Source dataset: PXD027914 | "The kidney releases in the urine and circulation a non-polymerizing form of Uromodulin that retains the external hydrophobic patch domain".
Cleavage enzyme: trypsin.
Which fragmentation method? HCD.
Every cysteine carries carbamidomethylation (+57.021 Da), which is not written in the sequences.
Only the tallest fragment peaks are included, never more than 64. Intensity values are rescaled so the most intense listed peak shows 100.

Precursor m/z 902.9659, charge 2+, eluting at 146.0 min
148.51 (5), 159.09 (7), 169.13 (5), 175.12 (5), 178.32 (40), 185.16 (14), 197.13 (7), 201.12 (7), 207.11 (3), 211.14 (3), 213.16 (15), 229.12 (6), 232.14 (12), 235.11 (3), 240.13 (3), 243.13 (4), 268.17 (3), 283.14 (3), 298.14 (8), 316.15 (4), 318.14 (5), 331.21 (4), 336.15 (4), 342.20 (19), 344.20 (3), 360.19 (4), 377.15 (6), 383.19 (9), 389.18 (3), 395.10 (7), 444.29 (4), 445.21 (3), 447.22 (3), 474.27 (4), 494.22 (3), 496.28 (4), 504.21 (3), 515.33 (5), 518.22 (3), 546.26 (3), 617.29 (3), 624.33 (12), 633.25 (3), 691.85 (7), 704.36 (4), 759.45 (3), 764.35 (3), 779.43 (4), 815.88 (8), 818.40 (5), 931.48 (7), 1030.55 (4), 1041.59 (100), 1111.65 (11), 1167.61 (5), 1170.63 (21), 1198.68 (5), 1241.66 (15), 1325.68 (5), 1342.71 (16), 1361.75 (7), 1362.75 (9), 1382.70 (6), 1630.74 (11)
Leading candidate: DISFTAEPGQMIALVGR (99%)
Elemental formula: C79H129N21O25S
Cleavages seen: 12 of 16
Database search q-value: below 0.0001
Measured neutral mass: 1803.917 Da
Residues whose order the peaks leave open: D1-I2, P8-Q10, M11-I12
Assigned peaks:
y1 175.12
LV-CO internal 185.16
a2 201.12
SF-CO internal 207.11
LV internal 213.16
b2 229.12
y2 232.14
SF internal 235.11
PGQ internal 283.14
b3-H2O 298.14
b3 316.15
SFT-H2O internal 318.14
y3 331.21
SFT internal 336.15
y4 444.29
b4-H2O 445.21
y5 515.33
b5-H2O 546.26
b6-H2O 617.29
y7 759.45
b7 764.35
y10 1041.59
y11 1170.63
y12 1241.66
y13-NH3 1325.68
y13 1342.71